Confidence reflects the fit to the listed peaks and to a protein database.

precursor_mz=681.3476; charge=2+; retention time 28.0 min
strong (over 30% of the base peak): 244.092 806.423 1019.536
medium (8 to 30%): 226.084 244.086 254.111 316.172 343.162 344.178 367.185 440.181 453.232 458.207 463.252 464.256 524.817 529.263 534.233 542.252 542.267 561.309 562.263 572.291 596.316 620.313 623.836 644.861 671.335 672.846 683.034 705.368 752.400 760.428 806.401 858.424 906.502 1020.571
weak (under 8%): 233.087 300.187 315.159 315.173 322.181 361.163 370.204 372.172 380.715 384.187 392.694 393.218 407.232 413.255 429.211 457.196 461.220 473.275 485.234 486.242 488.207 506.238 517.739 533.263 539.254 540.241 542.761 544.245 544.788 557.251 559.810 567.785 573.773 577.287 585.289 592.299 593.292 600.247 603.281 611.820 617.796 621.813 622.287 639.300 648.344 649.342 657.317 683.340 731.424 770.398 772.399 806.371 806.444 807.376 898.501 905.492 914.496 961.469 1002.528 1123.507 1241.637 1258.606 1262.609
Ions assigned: {"226.08": "b3-H2O", "244.09": "b3", "343.16": "b4", "344.18": "TLE internal", "429.21": "a5", "440.18": "b5-NH3", "457.20": "b5", "463.25": "y5", "539.25": "b6-NH3", "559.81": "y11(2+)", "592.30": "y6", "623.84": "y13(2+)", "639.30": "b7-H2O", "657.32": "b7", "672.85": "precursor-NH3(2+)", "705.37": "y7", "752.40": "b8-H2O", "770.40": "b8", "806.42": "y8", "905.49": "y9", "1002.53": "y10-NH3", "1019.54": "y10"}
First choice: DAGVNVTLEAASSK - 0.99
Modified residues: none
Theoretical neutral mass: 1360.6834 Da
Error: -2.0 ppm
Share of listed intensity explained: 39%
From protein: Acyl-CoA dehydrogenase, short-chain specific (CCNA_00436, A0A0H3C4N6)
Residues: 307-320
Species: Caulobacter vibrioides
Precursor neutral mass: 1360.681 Da
Residues whose order the peaks leave open: A2-G3, A10-K14

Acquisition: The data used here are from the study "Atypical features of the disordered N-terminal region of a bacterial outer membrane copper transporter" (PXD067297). This sample is of Caulobacter vibrioides NA1000 origin. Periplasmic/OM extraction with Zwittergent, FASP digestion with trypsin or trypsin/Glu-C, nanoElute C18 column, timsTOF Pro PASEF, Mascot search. Proteins were cut into peptides with trypsin. MS used: timsTOF Pro.